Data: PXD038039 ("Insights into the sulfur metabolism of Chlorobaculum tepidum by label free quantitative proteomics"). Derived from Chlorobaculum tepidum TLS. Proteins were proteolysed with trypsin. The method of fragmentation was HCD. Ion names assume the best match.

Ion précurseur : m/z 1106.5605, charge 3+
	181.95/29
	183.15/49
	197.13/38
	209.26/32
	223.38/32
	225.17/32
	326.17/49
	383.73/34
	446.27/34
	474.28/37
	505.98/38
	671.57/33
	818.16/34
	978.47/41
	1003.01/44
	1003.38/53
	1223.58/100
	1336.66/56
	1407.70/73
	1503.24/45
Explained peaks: 474.28 = y3 +WIR | 1223.58 = y11 | 1336.66 = y12 +I | 1407.70 = y13 +A | 197.13 = b2 +VP | 326.17 = int(PLD)
Peptide call: VPLDNNDLIDTWEGTVKAIGSTGAFNDWIR
Estimated confidence: 60%